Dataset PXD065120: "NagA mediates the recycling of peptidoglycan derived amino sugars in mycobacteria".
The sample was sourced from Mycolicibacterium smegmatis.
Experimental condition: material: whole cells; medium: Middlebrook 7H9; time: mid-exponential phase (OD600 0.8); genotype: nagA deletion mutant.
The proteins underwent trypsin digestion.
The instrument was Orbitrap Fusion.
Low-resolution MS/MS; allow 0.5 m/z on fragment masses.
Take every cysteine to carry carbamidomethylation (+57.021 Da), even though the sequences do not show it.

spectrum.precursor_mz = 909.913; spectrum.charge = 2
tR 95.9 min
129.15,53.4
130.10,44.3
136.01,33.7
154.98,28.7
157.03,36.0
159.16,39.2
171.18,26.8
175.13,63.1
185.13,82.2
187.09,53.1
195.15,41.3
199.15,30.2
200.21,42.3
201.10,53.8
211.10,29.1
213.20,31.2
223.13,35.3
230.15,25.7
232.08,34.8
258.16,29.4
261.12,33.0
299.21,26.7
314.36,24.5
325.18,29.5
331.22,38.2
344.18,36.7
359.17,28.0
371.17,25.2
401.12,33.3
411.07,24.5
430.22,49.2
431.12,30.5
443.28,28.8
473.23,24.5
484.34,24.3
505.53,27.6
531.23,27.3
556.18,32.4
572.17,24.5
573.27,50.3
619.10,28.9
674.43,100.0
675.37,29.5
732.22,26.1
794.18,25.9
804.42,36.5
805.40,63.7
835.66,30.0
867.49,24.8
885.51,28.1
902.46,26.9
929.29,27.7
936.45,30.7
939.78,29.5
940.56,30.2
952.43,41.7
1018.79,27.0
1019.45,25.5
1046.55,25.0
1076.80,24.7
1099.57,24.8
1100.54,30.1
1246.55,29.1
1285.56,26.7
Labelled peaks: [(157.03, "a2 or y1-H2O"), (175.13, "y1"), (185.13, "b2"), (258.16, "y2-H2O"), (359.17, "a4"), (430.22, "y4"), (573.27, "b6-H2O"), (674.43, "y6"), (675.37, "y6 M+1"), (805.40, "y7"), (867.49, "b8"), (952.43, "y8"), (1099.57, "y9"), (1285.56, "y11")]
ID: LASDM(ox)GEFFMPFPGTR, 0.99
PTMs: oxidation on M5; Elemental formula: C82H119N19O24S2; Bond coverage: 8 of 15; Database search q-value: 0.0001; Source protein: Alanine and proline-rich secreted protein Apa (MSMEG_3618, A0QYD3); Residues: 203-218; Organism: Mycolicibacterium smegmatis; Order taken from the database: L1-A2, S3-M5, G6-E7, P11-F12, P13-T15